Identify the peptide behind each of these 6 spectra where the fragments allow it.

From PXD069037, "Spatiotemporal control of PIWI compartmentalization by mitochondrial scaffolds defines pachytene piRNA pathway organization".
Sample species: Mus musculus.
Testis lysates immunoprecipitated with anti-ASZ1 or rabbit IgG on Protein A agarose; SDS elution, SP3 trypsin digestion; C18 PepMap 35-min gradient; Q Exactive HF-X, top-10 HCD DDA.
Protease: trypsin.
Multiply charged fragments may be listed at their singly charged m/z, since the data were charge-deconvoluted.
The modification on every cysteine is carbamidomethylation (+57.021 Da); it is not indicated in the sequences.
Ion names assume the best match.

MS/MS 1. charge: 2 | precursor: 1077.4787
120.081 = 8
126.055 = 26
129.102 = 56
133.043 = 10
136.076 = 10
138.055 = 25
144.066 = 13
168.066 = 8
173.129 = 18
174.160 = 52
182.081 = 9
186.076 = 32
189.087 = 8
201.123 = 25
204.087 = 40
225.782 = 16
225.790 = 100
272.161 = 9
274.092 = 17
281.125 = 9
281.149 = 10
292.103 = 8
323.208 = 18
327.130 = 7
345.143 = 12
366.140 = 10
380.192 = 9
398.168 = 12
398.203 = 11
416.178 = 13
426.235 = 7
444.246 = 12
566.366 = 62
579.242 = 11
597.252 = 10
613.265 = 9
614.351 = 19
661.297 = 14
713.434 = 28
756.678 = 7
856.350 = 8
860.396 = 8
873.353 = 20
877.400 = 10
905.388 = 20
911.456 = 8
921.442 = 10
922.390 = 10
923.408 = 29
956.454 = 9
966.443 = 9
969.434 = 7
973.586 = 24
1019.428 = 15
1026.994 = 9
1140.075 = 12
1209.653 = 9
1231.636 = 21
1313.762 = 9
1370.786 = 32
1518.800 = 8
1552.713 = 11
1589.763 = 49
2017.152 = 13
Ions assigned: b5-H2O at 416.18 | b4-H2O at 345.14 | b6-H2O at 579.24 | Imm-Y at 136.08 | b6 at 597.25 | y2 at 281.15 | y9-H2O at 966.44 | y1 at 182.08 | b8 at 856.35 | b9 at 969.43
Assignment: SSSTAYMQLNSLTSEDSAVY - probable, 90%
Stretches of unproven order: S1-Y6, M7-Q8, N10-A18

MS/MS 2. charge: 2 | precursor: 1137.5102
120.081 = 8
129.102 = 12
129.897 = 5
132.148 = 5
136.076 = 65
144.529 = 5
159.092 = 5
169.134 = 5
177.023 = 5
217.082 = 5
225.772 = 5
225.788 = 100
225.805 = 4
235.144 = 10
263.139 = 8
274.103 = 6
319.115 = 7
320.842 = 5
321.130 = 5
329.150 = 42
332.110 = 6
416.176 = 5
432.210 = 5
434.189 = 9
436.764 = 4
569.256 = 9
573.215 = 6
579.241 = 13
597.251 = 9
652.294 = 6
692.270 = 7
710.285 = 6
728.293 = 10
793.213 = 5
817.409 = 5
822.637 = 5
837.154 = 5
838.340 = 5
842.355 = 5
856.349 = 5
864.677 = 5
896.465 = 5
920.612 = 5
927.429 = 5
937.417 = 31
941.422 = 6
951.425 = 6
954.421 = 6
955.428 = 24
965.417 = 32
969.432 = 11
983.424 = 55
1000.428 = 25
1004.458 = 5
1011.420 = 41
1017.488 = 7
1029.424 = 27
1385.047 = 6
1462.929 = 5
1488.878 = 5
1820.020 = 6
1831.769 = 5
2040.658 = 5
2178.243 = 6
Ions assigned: Imm-Y at 136.08 | y2 at 329.15 | y9-H2O at 1000.43 | b6-H2O at 579.24 | b9 at 969.43 | b7 at 728.29 | a6 at 569.26 | b5 at 434.19 | b6 at 597.25 | Imm-F at 120.08 | b9-H2O at 951.43 | b7-H2O at 710.29 | int. DSA at 274.10 | int. SED at 332.11 | b8 at 856.35 | b5-H2O at 416.18 | b8-H2O at 838.34
Assignment: SSSTAYMQLSSLTSEDSAVYF - probable, 90%
Stretches of unproven order: S1-A5, S10-V19, Y20-F21

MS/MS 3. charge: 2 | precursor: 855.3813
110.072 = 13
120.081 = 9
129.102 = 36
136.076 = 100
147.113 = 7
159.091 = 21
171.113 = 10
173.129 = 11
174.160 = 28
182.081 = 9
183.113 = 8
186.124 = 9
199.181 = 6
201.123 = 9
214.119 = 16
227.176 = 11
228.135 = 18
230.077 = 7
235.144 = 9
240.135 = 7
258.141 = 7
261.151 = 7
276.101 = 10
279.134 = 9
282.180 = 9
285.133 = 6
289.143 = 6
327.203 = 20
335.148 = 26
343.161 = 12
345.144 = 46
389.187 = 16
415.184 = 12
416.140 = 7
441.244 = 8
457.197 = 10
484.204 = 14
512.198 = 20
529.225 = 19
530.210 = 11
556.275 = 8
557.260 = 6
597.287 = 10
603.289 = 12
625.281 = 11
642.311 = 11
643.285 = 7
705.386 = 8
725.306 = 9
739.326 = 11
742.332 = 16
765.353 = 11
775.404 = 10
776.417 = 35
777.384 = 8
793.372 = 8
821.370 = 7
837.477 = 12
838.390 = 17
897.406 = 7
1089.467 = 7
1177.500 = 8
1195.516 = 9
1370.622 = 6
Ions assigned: Imm-Y at 136.08 | y2 at 345.14 | b3 at 389.19 | b2 at 276.10 | y1 at 182.08 | b11 at 1195.52 | b11-H2O at 1177.50 | b7 at 777.38
Assignment: M[Oxidation]QLSSLTSEDSAVYY - favoured, 80%; or something else - outside chance, 20%

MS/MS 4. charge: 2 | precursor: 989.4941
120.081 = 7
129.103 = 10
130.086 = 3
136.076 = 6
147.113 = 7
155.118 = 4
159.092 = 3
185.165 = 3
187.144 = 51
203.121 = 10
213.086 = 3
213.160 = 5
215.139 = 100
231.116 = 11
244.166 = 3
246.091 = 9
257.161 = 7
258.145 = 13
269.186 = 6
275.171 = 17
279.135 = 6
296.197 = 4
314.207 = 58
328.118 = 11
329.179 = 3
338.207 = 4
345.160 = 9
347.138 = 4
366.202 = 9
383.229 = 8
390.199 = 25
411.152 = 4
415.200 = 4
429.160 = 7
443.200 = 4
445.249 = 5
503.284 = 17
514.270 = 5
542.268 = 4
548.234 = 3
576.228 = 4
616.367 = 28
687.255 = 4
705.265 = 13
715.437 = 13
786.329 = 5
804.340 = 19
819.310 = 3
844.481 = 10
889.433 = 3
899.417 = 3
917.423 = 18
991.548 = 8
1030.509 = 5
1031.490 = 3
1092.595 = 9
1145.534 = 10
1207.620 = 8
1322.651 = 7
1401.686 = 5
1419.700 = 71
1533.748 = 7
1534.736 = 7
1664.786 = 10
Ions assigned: b2 at 215.14 | y12 at 1419.70 | b3 at 314.21 | a2 at 187.14 | y5 at 616.37 | y3 at 390.20 | y2 at 275.17 | y4 at 503.28 | y2-NH3 at 258.15 | y6 at 715.44 | int. VM at 231.12 | y1-H2O at 129.10 | int. VM-CO at 203.12 | y7 at 844.48 | y14 at 1664.79 | int. VMN at 345.16 | int. MN at 246.09 | y9 at 1092.60 | y10 at 1207.62 | y8 at 991.55 | Imm-F at 120.08 | y13 at 1533.75 | y1 at 147.11 | y11 at 1322.65 | y2-H2O at 257.16 | int. PDDT at 429.16 | int. LV at 213.16 | y12-H2O at 1401.69 | b4 at 445.25 | b5-NH3 at 542.27 | int. PDDTF at 576.23 | b3-H2O at 296.20 | int. LV-CO at 185.17 | y1-NH3 at 130.09 | int. PD at 213.09
Assignment: TLVMNPDDTFEVLIDQK - secure, 99%
Stretches of unproven order: T1-L2

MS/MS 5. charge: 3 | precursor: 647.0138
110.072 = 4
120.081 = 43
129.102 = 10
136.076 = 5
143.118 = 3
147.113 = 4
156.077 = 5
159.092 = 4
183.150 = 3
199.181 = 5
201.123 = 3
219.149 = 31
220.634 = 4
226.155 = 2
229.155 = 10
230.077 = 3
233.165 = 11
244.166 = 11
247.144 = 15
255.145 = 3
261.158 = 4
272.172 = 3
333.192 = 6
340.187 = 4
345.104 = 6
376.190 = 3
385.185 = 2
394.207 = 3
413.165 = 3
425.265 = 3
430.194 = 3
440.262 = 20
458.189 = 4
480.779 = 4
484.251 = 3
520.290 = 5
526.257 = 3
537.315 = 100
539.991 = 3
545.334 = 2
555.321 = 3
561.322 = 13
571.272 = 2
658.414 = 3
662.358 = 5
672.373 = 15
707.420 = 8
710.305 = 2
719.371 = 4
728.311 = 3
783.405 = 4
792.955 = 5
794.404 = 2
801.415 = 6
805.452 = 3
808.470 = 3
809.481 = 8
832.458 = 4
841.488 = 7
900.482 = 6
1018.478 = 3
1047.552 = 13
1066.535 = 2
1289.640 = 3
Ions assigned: y5 at 537.32 | Imm-F at 120.08 | y4 at 440.26 | y7 at 707.42 | b3 at 345.10 | int. GKF at 333.19 | y5-NH3 at 520.29 | y4^2+ at 220.63 | b4 at 458.19 | y8 at 808.47 | a4 at 430.19 | b12 at 1289.64 | int. FDL at 376.19 | y2-NH3 at 255.15 | y2 at 272.17 | b9 at 1018.48 | b2 at 230.08 | b5 at 571.27
Assignment: DNN[Deamidated]LLGKFDLTGIPPAPR - probable, 90%; or DN[Deamidated]NLLGKFDLTGIPPAPR - outside chance, 5%
Stretches of unproven order: D1-N2, G6-D9, P15-A16, P17-R18

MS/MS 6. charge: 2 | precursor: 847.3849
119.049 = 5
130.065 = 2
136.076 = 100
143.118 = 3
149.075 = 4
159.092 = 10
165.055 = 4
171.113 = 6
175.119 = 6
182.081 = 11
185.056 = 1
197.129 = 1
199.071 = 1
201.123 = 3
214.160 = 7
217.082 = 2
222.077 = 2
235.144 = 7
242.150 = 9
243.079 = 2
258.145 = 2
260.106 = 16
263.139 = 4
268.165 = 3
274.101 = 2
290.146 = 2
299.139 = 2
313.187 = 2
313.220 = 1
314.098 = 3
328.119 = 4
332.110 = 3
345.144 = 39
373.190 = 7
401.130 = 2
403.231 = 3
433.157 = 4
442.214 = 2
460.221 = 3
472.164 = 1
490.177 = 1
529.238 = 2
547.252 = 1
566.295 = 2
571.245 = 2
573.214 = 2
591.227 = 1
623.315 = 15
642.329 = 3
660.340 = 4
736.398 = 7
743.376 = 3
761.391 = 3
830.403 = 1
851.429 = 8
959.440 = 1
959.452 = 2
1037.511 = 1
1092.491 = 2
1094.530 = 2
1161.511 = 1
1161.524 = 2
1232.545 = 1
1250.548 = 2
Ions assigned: Imm-Y at 136.08 | y2 at 345.14 | b2 at 260.11 | y1 at 182.08 | int. QL at 242.15 | int. VY-CO at 235.14 | b3 at 373.19 | int. AV at 171.11 | int. TSED at 433.16 | int. VY at 263.14 | b6 at 660.34 | int. AV-CO at 143.12 | b7 at 761.39 | b6-H2O at 642.33 | int. SED-H2O at 314.10 | int. SED at 332.11 | b4 at 460.22 | int. LS at 201.12 | b7-H2O at 743.38 | b10 at 1092.49 | b5-H2O at 529.24 | int. SE at 217.08 | int. SAV at 258.15 | b2-NH3 at 243.08 | int. DSA at 274.10 | b12 at 1250.55 | b4-H2O at 442.21 | b9-H2O at 959.45 | int. SE-H2O at 199.07 | b5 at 547.25 | b8-H2O at 830.40 | b11-H2O at 1161.51 | b12-H2O at 1232.55
Assignment: MQLSSLTSEDSAVYY - secure, 99%
Stretches of unproven order: M1-Q2, S8-D10, S11-A12